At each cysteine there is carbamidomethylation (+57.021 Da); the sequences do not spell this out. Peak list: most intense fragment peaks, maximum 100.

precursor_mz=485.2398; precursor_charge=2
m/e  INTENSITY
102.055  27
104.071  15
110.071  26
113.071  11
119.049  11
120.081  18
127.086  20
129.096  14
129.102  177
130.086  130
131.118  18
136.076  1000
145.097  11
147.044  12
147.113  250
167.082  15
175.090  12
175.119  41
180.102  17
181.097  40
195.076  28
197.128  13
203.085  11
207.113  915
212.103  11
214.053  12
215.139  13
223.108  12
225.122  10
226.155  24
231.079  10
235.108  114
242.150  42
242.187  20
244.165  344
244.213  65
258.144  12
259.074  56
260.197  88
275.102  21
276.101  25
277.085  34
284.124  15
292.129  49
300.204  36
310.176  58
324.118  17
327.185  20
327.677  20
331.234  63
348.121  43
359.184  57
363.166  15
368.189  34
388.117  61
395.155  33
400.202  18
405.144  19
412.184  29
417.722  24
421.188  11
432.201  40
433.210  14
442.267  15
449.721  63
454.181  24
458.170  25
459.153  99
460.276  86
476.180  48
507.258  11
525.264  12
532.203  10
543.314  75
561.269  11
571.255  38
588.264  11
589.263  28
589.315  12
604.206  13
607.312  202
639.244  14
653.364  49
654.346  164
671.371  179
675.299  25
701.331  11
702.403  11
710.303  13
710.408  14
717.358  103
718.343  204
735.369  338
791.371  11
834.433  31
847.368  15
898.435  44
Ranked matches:
  AYQM[+15.9949]EAIK (secure)
Mods: oxidation on M4
Formula: C42H68N10O14S
Precursor error: +1.4 ppm
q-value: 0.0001
Protein: LIM zinc finger domain containing protein (EHI_161940, C4M6N7)
Species: Entamoeba histolytica
Observed mass: 968.465 Da
Labelled peaks: y1 +K (147.113); y2 +I (260.197); y3 +A (331.234); y4 +E (460.276); y5 +M[+15.9949] (607.312); y6 +Q (735.369); y6 2+ (368.189); y7 +Y (898.435); y7 2+ (449.721); b2 +AY (235.108); b3 +Q (363.166); b5 +M[+15.9949]E (639.244); y1-H2O (129.102); y1-NH3 (130.086); y2-H2O (242.187); y4-H2O (442.267); y5-CH4SO (543.314); y6-CH4SO (671.371); y6-H2O (717.358); y6-NH3 (718.343); y6-H2O 2+ (359.184); y7-CH4SO (834.433); y7-CH4SO 2+ (417.722); a2 (207.113); int M[+15.9949]E-H2O (259.074); int QM[+15.9949] (276.101); int M[+15.9949]E (277.085); int YQ (292.129); int M[+15.9949]EA (348.121); int QM[+15.9949]E (405.144); int QM[+15.9949]EA (476.180); imm E (102.055); imm Y (136.076)

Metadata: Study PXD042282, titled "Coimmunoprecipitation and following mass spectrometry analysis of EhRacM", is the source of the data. Species: Entamoeba histolytica HM-1:IMSS. The sample: strain: HM-1:IMSS; material: trophozoites; genotype: empty vector (pEhEx-HA mock); treatment: DSP crosslinking; medium: BIS medium; extract: anti-HA co-immunoprecipitation eluate. Digestion of the proteins employed trypsin. Acquisition was done on Orbitrap Fusion Lumos.